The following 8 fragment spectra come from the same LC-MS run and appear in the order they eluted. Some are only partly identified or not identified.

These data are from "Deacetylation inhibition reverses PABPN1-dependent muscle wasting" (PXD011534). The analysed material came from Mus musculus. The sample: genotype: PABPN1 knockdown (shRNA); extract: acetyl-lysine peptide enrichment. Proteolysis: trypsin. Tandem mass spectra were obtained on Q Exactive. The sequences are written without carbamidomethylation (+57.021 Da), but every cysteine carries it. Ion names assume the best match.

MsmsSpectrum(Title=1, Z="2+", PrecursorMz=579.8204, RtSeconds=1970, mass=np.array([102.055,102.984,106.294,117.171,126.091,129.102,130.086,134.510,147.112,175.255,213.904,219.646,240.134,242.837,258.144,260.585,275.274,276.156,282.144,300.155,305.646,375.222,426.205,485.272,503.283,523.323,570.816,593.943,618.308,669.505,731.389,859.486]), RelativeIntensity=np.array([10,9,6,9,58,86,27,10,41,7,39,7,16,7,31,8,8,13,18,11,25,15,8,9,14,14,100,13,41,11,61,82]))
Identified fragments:
102.06 a1
126.09 imm K(ac)-NH3
129.10 y1-H2O
130.09 y1-NH3
147.11 y1
258.14 y2-H2O
276.16 y2
282.14 b2-H2O
300.16 b2
375.22 y3
485.27 y4-H2O
503.28 y4
523.32 b4-H2O
570.82 precursor-H2O++
618.31 y5
731.39 y6
859.49 y7
Leading candidate: EK(ac)KLDQVEK (prob. 0.98)

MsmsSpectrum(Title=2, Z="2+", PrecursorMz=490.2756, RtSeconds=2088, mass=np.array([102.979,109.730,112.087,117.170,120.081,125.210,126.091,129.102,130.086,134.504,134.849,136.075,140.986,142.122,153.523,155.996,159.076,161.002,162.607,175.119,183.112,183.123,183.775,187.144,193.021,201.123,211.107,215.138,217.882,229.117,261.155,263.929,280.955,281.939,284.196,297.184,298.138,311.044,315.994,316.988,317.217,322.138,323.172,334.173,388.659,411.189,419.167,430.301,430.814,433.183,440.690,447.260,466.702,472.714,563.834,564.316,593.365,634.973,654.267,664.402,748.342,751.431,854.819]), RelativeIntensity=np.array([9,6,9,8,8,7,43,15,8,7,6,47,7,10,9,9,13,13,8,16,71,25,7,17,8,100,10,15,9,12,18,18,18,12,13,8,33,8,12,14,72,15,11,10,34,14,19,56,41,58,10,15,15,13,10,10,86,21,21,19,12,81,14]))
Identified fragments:
126.09 imm K(ac)-NH3
129.10 y1-H2O
130.09 y1-NH3
136.08 imm Y
201.12 a2
211.11 b2-H2O
229.12 b2
297.18 y4++
298.14 b3-H2O
317.22 y2
322.14 internal SAY
430.30 y3
447.26 internal YIK(ac)
593.37 y4
664.40 y5
751.43 y6
Leading candidate: EVSAYIK(ac)K (prob. 0.98)

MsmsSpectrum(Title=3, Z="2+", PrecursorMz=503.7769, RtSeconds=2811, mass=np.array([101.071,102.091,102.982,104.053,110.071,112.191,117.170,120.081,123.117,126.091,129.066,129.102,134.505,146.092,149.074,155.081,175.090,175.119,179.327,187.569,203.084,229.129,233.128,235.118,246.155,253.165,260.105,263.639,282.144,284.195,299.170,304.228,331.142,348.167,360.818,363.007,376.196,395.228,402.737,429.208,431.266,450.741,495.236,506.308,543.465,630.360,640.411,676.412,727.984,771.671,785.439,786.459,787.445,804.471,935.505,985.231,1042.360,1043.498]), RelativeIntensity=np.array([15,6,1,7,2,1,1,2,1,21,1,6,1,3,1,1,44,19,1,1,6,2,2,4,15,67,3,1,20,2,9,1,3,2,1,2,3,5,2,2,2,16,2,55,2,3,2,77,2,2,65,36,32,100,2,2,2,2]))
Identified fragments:
101.07 imm Q
104.05 imm M
120.08 imm F
126.09 imm K(ac)-NH3
175.09 a2
175.12 y1
203.08 b2
229.13 y2-NH3
246.16 y2
260.11 internal MQ
284.20 internal K(ac)I
299.17 internal QK(ac)
331.14 b3
376.20 y3-NH3
402.74 y6++
431.27 internal K(ac)IF
506.31 y4
676.41 y5
787.45 y6-NH3
804.47 y6
935.51 y7
Leading candidate: AMQK(ac)IFAR (prob. 0.99)

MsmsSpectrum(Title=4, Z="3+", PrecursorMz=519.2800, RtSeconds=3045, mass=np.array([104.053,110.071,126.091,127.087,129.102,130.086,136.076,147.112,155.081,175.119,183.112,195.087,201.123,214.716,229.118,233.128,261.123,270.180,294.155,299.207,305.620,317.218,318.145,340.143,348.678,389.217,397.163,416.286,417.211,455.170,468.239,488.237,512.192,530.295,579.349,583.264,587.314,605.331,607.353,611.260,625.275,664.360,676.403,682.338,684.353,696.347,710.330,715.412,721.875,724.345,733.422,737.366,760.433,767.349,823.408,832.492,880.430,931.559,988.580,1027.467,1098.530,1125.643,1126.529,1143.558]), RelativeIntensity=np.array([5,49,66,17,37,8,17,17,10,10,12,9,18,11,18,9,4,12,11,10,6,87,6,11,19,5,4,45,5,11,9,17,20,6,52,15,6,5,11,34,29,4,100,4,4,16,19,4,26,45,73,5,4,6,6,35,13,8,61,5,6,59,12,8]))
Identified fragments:
104.05 imm M
110.07 imm H
126.09 imm K(ac)-NH3
127.09 internal GP-CO
129.10 y1-H2O
130.09 y1-NH3
136.08 imm Y
147.11 y1
155.08 internal GP
195.09 internal HG
201.12 a2
229.12 b2
233.13 internal PY-CO
261.12 internal PY
270.18 internal VK(ac)
294.16 internal HGV
299.21 y2-H2O
317.22 y2
318.15 internal GPY
340.14 internal AMH
397.16 internal AMHG
416.29 y3
417.21 internal VGPY
455.17 internal DAMH
530.30 internal PYVK(ac)
579.35 y4
625.28 b6
664.36 y12++
676.40 y5
696.35 a7
721.88 y13++
724.35 b7
733.42 y6
823.41 b8
832.49 y7
880.43 b9
931.56 y8
988.58 y9
1125.64 y10
Leading candidate: IDAMHGVVGPYVK(ac)K (prob. 0.99)

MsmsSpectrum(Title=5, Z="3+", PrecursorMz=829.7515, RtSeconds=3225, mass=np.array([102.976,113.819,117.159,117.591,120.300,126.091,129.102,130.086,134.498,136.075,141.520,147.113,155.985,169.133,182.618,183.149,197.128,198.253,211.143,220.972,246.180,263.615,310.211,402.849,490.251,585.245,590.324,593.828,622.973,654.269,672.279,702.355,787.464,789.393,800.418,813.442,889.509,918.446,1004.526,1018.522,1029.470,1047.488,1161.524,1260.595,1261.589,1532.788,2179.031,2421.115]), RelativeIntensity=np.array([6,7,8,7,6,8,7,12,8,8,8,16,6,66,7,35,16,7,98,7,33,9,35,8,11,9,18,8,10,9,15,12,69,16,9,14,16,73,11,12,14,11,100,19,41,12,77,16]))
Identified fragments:
126.09 imm K(ac)-NH3
129.10 y1-H2O
130.09 y1-NH3
136.08 imm Y
147.11 y1
169.13 internal PV-CO
183.15 a2
197.13 internal PV
211.14 b2
246.18 y2
310.21 b3
490.25 y4
789.39 y6
918.45 y7
1029.47 y8-NH3
1161.52 y9
1260.60 y10
Leading candidate: IPVPEDKYTALVDQEEK(ac)EDVK (prob. 0.90)

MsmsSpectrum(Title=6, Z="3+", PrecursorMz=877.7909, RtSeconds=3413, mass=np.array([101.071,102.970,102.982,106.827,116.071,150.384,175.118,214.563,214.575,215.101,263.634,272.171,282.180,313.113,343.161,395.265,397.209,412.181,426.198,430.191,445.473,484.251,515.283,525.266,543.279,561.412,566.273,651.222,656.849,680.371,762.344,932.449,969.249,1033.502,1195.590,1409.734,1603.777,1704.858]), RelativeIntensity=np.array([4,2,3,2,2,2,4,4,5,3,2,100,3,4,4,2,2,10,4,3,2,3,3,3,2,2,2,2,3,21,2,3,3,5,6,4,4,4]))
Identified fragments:
101.07 imm Q
175.12 y1
215.10 b2
272.17 y2
343.16 b3
412.18 b4-H2O
430.19 b4
484.25 y4
515.28 a5
525.27 b5-H2O
543.28 b5
680.37 y6
1033.50 y9
Leading candidate: VDQSILTGESVSVIK(ac)HTDPVPDPR (prob. 0.90)

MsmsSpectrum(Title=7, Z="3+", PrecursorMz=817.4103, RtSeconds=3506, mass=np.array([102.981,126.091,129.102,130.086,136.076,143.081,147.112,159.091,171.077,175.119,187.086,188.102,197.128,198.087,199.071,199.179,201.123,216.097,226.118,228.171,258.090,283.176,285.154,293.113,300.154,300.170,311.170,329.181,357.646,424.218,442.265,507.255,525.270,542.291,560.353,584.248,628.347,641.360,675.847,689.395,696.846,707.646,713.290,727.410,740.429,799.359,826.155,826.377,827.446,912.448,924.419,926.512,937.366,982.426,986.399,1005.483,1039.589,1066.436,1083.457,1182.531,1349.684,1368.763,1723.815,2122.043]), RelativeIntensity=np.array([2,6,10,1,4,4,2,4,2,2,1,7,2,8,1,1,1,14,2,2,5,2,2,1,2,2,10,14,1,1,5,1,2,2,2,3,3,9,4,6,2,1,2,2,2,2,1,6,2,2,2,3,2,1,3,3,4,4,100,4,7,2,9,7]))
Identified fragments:
126.09 imm K(ac)-NH3
129.10 y1-H2O
130.09 y1-NH3
136.08 imm Y
147.11 y1
159.09 imm W
188.10 a2
197.13 internal VP
198.09 b2-H2O
199.07 b2-NH3
216.10 b2
228.17 internal KV
258.09 internal PC
300.15 internal K(ac)E
300.17 internal LW
311.17 b3-H2O
329.18 b3
424.22 y3
442.27 b4
542.29 internal K(ac)ENK
584.25 y4
628.35 b5
713.29 y5
727.41 b6
826.38 y6
986.40 y7
1005.48 b16-NH3++
1066.44 y8-NH3
1083.46 y8
1182.53 y9
1723.82 y13
2122.04 y16
Leading candidate: NTILWVK(ac)ENKVPCLECNYK (prob. 0.50) / NTILWVKENK(ac)VPCLECNYK (prob. 0.50)
Localization is not certain.

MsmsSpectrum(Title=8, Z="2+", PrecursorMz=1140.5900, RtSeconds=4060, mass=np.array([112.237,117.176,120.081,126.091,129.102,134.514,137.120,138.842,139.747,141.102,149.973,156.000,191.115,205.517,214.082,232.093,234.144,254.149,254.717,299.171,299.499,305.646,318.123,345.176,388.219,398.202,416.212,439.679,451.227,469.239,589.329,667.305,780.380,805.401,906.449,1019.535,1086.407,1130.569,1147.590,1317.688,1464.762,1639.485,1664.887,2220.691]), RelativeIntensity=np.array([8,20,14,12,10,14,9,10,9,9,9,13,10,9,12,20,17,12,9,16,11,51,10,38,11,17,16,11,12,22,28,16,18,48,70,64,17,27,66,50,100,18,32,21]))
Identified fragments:
120.08 imm F
126.09 imm K(ac)-NH3
129.10 y1-H2O
214.08 b3-H2O
232.09 b3
234.14 y2
299.17 internal K(ac)Q
345.18 b4
388.22 a5
398.20 b5-H2O
416.21 b5
469.24 b6-H2O
589.33 y5
805.40 y7
906.45 y8
1019.54 y9
1130.57 y10-NH3
1147.59 y10
1317.69 y11
1464.76 y12
1664.89 y14
Leading candidate: SGSLAAESIFK(ac)QLTSENLQSK (prob. 0.99)